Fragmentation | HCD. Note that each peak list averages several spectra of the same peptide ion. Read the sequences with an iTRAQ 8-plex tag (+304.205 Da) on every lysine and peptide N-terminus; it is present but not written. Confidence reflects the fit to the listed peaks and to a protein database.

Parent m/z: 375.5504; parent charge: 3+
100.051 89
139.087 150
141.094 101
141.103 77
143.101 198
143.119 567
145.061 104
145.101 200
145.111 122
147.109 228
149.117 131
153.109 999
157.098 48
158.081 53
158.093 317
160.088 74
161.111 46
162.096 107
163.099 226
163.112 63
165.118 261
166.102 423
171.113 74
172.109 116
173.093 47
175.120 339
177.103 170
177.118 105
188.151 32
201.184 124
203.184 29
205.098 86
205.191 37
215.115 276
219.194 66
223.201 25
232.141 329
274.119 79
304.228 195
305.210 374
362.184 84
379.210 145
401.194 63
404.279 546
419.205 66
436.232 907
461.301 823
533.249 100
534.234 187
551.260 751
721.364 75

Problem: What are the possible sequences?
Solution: VGIN[+0.9840]GFGR - secure, 99%

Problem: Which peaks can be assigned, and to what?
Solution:
436.232  y4+
461.301  b2+
551.260  y5+
143.119  internal GI-CO
404.279  b1+
305.210  intact tag
175.120  y1+
232.141  y2+
158.093  y1-NH3+
215.115  y2-NH3+
534.234  y5-NH3+
177.103  internal GF-CO
379.210  y3+
205.098  internal GF
362.184  y3-NH3+
721.364  y7+
171.113  internal GI
419.205  y4-NH3+

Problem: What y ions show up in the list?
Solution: y1, y2, y3, y4, y5 and y7.

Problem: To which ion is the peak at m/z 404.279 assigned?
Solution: Ion b1+ is the peak at m/z 404.279: the first residue (V), charge 1+.

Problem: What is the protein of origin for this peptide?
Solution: Glyceraldehyde-3-phosphate dehydrogenase A (gapA, P0A9B2), residues 5 to 12.

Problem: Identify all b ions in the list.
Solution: b1 and b2.